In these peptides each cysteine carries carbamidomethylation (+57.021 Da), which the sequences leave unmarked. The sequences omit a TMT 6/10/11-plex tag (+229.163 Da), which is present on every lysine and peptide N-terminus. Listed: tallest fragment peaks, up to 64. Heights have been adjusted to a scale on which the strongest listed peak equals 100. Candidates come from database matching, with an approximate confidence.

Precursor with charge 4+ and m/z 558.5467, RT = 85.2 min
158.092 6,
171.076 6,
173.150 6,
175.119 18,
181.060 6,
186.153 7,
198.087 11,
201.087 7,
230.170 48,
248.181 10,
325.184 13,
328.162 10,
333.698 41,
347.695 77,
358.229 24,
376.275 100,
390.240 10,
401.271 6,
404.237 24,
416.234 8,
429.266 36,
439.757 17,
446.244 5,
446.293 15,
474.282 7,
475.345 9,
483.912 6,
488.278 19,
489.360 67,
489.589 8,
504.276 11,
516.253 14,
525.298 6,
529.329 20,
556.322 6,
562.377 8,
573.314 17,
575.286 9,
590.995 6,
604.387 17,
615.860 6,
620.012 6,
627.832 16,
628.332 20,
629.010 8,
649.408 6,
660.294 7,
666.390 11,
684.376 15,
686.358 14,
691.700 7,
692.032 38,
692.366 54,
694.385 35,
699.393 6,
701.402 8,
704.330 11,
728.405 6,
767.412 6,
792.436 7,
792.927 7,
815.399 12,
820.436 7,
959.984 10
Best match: QAQHLAETGSNM(+15.99)NDLK
Confidence: very likely, 90%
PTMs: oxidation on M12
Chemical formula: C87[13C]8H157N25[15N]2O32S
Monoisotopic mass: 2230.1418 Da
Mass error: +7.1 ppm
Order not fixed by the main ion series: Q3-H4, T8-N13
Labelled peaks:
376.275,y1
489.360,y2
604.387,y3
358.229,b1
429.266,b2
694.385,b4
347.695,b4++
404.237,b5++
439.757,b6++
504.276,b7++
701.402,y4-NH3
704.330,y11-NH3++
401.271,a2
529.329,a3
666.390,a4
201.087,internal AE
230.170,whole tag

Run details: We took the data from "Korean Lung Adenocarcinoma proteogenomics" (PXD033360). Sampled organism(s): Homo sapiens. Experimental condition: material: lung tissue; clinical group: never-smoker lung adenocarcinoma without EGFR or ALK alteration; extract: tryptic peptides, high-pH reversed-phase fraction, global proteome; fraction: 9. Digested with trypsin. The spectra come from Q Exactive, and fragmentation was by HCD.